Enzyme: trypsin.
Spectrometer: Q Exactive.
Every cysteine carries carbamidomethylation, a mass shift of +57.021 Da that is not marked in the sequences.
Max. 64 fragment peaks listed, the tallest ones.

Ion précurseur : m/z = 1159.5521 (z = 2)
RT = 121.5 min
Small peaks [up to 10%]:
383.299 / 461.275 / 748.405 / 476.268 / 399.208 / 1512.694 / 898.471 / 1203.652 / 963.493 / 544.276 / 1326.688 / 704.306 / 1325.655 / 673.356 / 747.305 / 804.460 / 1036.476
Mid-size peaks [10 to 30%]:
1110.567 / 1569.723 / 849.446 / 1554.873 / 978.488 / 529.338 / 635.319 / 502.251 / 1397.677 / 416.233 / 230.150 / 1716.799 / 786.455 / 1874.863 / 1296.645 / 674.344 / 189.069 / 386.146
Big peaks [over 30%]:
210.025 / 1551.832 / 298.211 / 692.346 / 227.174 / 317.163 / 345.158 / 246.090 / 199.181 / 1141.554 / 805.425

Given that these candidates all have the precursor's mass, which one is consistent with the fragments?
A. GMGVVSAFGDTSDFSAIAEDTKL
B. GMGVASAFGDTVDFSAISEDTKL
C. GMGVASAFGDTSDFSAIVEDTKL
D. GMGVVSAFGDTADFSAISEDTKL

GMGVVSAFGDTADFSAISEDTKL, listed as D. The b and y ion matches total 10 for A, 8 for B, 4 for C and 14 for D.

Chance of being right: 99%
Annotated peaks: 692.346 y6 | 317.163 a4 | 345.158 b4 | 246.090 b3 | 805.425 y7 | 1110.567 y10 | 1569.723 y15 | 1397.677 y13 | 1716.799 y16 | 1874.863 y18 | 1296.645 y12 | 674.344 y6-H2O | 189.069 b2 | 476.268 y4 | 1512.694 y14 | 963.493 y9